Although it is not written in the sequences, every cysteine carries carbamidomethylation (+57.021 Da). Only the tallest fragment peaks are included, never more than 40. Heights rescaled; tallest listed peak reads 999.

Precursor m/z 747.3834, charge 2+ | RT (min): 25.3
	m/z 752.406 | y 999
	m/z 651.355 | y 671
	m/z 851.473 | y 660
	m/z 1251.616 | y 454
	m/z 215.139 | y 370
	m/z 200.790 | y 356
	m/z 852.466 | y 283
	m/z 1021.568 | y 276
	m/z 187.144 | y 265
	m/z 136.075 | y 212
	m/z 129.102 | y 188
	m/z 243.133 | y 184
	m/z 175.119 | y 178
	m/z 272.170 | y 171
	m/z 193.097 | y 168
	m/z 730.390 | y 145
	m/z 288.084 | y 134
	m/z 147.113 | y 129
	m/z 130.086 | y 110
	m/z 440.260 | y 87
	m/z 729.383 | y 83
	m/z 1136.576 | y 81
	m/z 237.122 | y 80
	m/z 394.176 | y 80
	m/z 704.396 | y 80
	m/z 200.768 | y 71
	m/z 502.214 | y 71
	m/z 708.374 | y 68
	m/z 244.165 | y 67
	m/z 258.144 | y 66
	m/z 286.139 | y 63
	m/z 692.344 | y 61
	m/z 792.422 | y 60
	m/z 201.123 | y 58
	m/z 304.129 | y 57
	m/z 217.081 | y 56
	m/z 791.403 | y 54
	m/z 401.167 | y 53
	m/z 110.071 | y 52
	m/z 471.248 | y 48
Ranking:
  IEDDGLVTPNPAPR [99%]
Modifications: none
Chemical formula: C64H104N18O23
Intensity explained: 57%
Bonds covered: 8 of 13
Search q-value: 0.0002
Source protein: Alpha-methylacyl-CoA racemase (412341, A0A7M7TFH0)
Observed mass: 1492.752 Da
Annotated peaks: 175.12 [y1], 272.17 [y2], 440.26 [y4], 651.36 [y6], 752.41 [y7], 851.47 [y8], 1021.57 [y10], 1251.62 [y12], 243.13 [b2], 215.14 [a2], 201.12 [VT internal], 286.14 [DGL internal], 401.17 [DDGL internal]

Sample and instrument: The sample was sourced from Apis mellifera. Digestion was done with trypsin. The data come from Q Exactive.